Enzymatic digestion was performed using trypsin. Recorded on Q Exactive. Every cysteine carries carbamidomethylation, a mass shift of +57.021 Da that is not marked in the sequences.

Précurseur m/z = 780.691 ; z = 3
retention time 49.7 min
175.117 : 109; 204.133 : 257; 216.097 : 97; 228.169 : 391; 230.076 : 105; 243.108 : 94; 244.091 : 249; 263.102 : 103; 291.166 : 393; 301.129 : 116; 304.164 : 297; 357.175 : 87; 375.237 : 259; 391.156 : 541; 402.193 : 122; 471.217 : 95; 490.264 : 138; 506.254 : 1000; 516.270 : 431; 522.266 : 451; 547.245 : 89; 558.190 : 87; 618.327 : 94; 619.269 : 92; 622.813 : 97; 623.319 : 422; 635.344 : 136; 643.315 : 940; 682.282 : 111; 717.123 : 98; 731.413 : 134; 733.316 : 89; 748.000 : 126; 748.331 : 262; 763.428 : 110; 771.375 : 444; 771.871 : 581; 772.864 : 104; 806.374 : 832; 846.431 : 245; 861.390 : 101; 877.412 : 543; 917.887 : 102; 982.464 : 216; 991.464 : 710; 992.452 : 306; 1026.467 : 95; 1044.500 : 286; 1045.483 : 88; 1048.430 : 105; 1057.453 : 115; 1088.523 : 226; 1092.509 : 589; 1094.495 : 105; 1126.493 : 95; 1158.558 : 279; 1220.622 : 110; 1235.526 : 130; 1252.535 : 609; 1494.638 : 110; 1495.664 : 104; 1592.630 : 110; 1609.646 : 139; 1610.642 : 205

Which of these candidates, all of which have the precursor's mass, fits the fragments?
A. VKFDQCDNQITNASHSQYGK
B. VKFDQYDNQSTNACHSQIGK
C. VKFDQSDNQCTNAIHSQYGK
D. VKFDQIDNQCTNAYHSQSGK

Option D, VKFDQIDNQCTNAYHSQSGK. b and y ions matched to peaks: 9 for A, 5 for B, 5 for C and 18 for D.

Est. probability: 99%
Explained peaks:
| m/z | ion |
|---|---|
| 506.254 | y5 |
| 643.315 | y6 |
| 806.374 | y7 |
| 991.464 | y9 |
| 1252.535 | y11 |
| 1092.509 | y10 |
| 877.412 | y8 |
| 391.156 | int(FDQ) |
| 291.166 | y3 |
| 228.169 | b2 |
| 375.237 | b3 |
| 204.133 | y2 |
| 244.091 | int(DQ) |
| 846.431 | b7 |
| 1088.523 | b9 |
| 1610.642 | y14 iso1 |
| 1609.646 | y14 |
| 490.264 | b4 |
| 731.413 | b6 |
| 1235.526 | y11-17 |
| 402.193 | y4-17 |
| 301.129 | int(YH) |
| 682.282 | y12-17^2 |
| 1592.630 | y14-17 |
| 1494.638 | y13 |
| 230.076 | int(DN) |
| 1048.430 | y18-17^2 |
| 263.102 | int(FD) |
| 216.097 | int(TN) |
| 471.217 | int(QIDN) |
| 243.108 | int(NQ) |
| 618.327 | b5 |
| 357.175 | int(DQI) |